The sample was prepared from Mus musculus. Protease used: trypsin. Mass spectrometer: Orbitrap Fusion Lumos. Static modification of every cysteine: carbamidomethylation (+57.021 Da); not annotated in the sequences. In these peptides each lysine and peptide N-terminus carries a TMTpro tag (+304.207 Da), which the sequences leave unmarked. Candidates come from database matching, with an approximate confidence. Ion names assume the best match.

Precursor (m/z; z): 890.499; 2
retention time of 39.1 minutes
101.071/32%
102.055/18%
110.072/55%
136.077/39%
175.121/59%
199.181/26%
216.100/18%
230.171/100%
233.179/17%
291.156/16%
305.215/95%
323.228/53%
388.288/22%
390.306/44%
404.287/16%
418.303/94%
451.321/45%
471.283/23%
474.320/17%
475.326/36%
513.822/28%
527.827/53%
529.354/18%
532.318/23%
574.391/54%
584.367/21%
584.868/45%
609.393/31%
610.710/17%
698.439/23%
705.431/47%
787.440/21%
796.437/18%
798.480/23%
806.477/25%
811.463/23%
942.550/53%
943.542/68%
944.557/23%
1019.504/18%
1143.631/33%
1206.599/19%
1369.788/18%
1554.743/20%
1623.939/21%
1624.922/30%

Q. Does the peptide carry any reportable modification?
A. Negative.

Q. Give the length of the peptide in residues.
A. 11 amino acid residues.

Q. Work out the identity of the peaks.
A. intact tag = 305.215; b1 = 418.303; b3 = 574.391; b4 = 705.431; y1 = 451.321; a1 = 390.306; Y immonium = 136.077; b2 = 475.326; y3 = 609.393; b5 = 806.477; y5 = 811.463; y8 = 1206.599

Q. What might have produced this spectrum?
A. LGVMTYSDTGK - 99%

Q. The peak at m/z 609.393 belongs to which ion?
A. The ion y3 accounts for m/z 609.393: the last 3 residues (TGK), charge 1+.

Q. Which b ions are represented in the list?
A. b1, b2, b3, b4 and b5.

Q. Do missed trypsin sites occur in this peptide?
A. No, none.